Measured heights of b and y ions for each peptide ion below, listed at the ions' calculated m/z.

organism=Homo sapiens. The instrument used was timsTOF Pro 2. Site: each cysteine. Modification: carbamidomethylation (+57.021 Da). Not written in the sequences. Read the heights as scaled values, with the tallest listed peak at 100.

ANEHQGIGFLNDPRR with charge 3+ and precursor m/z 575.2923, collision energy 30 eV
(404.191,56) (b8++)
(428.273,100) (y3+)
(452.189,66) (b4+)
(487.762,80) (y8++)
(544.304,14) (y9++)
(572.815,81) (y10++)
(580.247,87) (b5+)
(591.289,16) (b11++)
(636.844,100) (y11++)
(637.269,94) (b6+)
(657.343,65) (y5+)
(750.353,49) (b7+)
(775.379,75) (b14++)
(807.374,13) (b8+)
(954.443,33) (b9+)
(1296.597,13) (b12+)

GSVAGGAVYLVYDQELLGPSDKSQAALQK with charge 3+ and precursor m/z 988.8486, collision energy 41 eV
(315.166,100) (b4+)
(388.255,26) (y3+)
(429.209,37) (b6+)
(459.293,52) (y4+)
(500.246,25) (b7+)
(530.330,22) (y5+)
(586.817,28) (y11++)
(599.315,14) (b8+)
(615.328,49) (y12++)
(671.870,39) (y13++)
(728.412,58) (y14++)
(762.378,32) (b9+)
(856.963,43) (y16++)
(875.462,51) (b10+)
(914.476,13) (y17++)
(988.542,26) (y9+)
(996.008,36) (y18++)
(1045.542,25) (y19++)
(1102.084,77) (y20++)
(1172.627,11) (y11+)
(1183.616,62) (y21++)
(1218.108,26) (b24++)
(1229.648,23) (y12+)
(1233.150,57) (y22++)
(1268.668,77) (y23++)
(1297.179,73) (y24++)
(1325.690,12) (y25++)
(1361.208,28) (y26++)

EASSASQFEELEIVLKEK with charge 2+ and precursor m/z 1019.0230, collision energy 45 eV
(375.151,57) (b4+)
(517.334,18) (y4+)
(616.403,81) (y5+)
(971.614,100) (y8+)
(1229.699,44) (y10+)
(1376.767,38) (y11+)

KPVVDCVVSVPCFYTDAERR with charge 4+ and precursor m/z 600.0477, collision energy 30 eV
(331.220,23) (y2+)
(424.292,34) (b4+)
(455.723,19) (y7++)
(460.263,17) (y3+)
(529.257,32) (y8++)
(531.300,37) (y4+)
(539.319,34) (b5+)
(609.272,25) (y9++)
(646.327,17) (y5+)
(657.798,100) (y10++)
(699.349,48) (b6+)
(707.333,25) (y11++)
(747.374,15) (y6+)
(750.849,65) (y12++)
(798.418,22) (b7+)
(800.383,23) (y13++)
(910.438,7) (y7+)
(1217.537,15) (y9+)

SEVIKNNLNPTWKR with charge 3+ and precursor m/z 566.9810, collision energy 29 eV
(217.082,23) (b2+)
(295.674,14) (y4++)
(316.150,57) (b3+)
(344.200,6) (y5++)
(393.211,6) (b7++)
(401.222,39) (y6++)
(429.234,33) (b4+)
(449.753,34) (b8++)
(457.764,26) (y7++)
(489.293,14) (y3+)
(514.785,23) (y8++)
(555.301,41) (b10++)
(571.807,32) (y9++)
(590.341,32) (y4+)
(635.854,47) (y10++)
(671.372,37) (b6+)
(687.394,100) (y5+)
(692.396,7) (y11++)
(741.931,7) (y12++)
(785.415,74) (b7+)
(801.437,89) (y6+)
(898.499,7) (b8+)
(914.521,14) (y7+)
(1012.542,30) (b9+)
(1028.564,34) (y8+)
(1142.607,7) (y9+)
(1270.702,6) (y10+)

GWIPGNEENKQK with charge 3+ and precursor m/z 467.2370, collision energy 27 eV
(244.108,60) (b2+)
(403.266,97) (y3+)
(522.259,100) (y9++)
(646.352,31) (y5+)
(946.459,34) (y8+)

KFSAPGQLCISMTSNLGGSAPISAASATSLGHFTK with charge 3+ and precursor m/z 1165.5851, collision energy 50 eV
(395.229,96) (y3+)
(434.240,75) (b4+)
(589.309,58) (y5+)
(702.393,37) (y6+)
(744.396,27) (y15++)
(811.887,40) (b15++)
(890.473,24) (y8+)
(936.994,100) (y20++)
(961.510,11) (y9+)
(1037.532,30) (y22++)
(1048.542,62) (y10+)
(1102.571,21) (b10+)
(1119.579,40) (y11+)
(1153.069,32) (b23++)
(1190.616,24) (y12+)
(1277.648,23) (y13+)
(1482.731,48) (y30++)
(1487.785,11) (y15+)
(1508.724,10) (b14+)
(1558.822,21) (y16+)
(1566.776,38) (y32++)
(1610.292,45) (y33++)

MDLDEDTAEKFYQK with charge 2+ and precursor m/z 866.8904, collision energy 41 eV
(247.075,36) (b2+)
(275.171,52) (y2+)
(360.159,70) (b3+)
(438.235,73) (y3+)
(475.186,51) (b4+)
(585.303,53) (y4+)
(604.228,24) (b5+)
(713.398,54) (y5+)
(820.303,24) (b7+)
(842.441,47) (y6+)
(891.340,23) (b8+)
(913.478,35) (y7+)
(1014.525,100) (y8+)
(1020.383,63) (b9+)
(1129.552,51) (y9+)
(1258.595,34) (y10+)
(1295.546,28) (b11+)
(1373.622,26) (y11+)
(1458.609,56) (b12+)
(1486.706,10) (y12+)
(1586.668,63) (b13+)
(1601.733,28) (y13+)

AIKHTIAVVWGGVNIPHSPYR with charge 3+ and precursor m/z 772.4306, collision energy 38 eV
(313.223,19) (b3+)
(330.167,30) (y5++)
(338.182,22) (y2+)
(378.693,13) (y6++)
(417.763,48) (b8++)
(435.235,6) (y3+)
(450.282,28) (b4+)
(467.298,34) (b9++)
(492.257,16) (y8++)
(522.267,45) (y4+)
(541.791,41) (y9++)
(551.330,31) (b5+)
(560.337,38) (b10++)
(570.301,45) (y10++)
(588.848,17) (b11++)
(598.812,35) (y11++)
(617.359,26) (b12++)
(659.326,21) (y5+)
(664.414,53) (b6+)
(666.893,25) (b13++)
(691.852,25) (y12++)
(723.914,6) (b14++)
(735.451,20) (b7+)
(741.386,36) (y13++)
(756.379,100) (y6+)
(790.920,32) (y14++)
(826.439,15) (y15++)
(834.520,16) (b8+)
(869.463,16) (y7+)
(882.981,20) (y16++)
(897.512,20) (b17++)
(933.588,12) (b9+)
(941.028,19) (b18++)
(983.506,25) (y8+)
(1002.034,34) (y18++)
(1071.086,6) (b20++)
(1082.574,11) (y9+)
(1119.667,34) (b10+)
(1139.596,7) (y10+)
(1176.689,15) (b11+)
(1196.617,18) (y11+)
(1233.710,15) (b12+)
(1332.779,7) (b13+)
(1382.696,32) (y12+)
(1446.822,15) (b14+)
(1580.833,43) (y14+)